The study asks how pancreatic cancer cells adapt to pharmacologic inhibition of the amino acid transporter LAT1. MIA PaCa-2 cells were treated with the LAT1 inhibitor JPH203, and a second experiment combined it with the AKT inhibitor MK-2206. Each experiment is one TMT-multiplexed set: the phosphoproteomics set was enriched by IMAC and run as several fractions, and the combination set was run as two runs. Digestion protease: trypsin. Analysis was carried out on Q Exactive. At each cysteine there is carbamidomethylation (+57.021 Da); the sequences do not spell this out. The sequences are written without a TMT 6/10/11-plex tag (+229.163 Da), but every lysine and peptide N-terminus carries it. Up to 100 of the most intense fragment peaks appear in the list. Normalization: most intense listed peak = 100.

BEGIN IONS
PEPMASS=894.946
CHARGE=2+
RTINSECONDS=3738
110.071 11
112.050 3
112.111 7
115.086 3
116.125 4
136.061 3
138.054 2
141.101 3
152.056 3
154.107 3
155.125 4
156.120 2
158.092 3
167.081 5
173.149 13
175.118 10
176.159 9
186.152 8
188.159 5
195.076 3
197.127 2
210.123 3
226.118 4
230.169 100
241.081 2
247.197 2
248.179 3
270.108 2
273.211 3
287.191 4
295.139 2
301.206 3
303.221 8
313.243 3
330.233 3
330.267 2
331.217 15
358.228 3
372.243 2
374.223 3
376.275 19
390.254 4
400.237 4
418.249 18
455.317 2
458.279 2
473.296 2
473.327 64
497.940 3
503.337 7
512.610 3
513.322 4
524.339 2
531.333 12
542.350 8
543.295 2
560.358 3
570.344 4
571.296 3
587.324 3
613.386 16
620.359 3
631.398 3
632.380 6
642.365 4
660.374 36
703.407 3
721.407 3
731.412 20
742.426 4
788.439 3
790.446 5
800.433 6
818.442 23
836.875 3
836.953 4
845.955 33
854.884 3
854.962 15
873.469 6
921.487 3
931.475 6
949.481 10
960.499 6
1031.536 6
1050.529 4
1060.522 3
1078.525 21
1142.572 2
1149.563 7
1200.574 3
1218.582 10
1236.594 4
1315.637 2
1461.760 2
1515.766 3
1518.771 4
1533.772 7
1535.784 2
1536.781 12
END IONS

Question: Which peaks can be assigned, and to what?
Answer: whole tag at 230.17, y2 at 473.33, b4 at 660.37, p-H3PO4(2+) at 845.96, b6 at 818.44, b8 at 1078.53, b5 at 731.41, y1 at 376.28, b2 at 418.25, y4-H3PO4 at 613.39, b1 at 331.22, b3 at 531.33, b10-H3PO4 at 1218.58, b7 at 949.48, y3-H3PO4 at 542.35, a1 at 303.22, b9 at 1149.56, a3 at 503.34, y7-H3PO4 at 960.50, b6-H2O at 800.43, b7-H2O at 931.48, y8-H3PO4 at 1031.54, y6-H3PO4 at 873.47, a4 at 632.38, a6 at 790.45, a8 at 1050.53, b4-H2O at 642.37, a2 at 390.25, b3-H2O at 513.32, b2-H2O at 400.24, y5-H3PO4 at 742.43, a7 at 921.49, b8-H2O at 1060.52, y2-H2O at 455.32, b11-H3PO4 at 1315.64

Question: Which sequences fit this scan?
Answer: TSLEASMEAS[Phospho]PK
How sure: 99%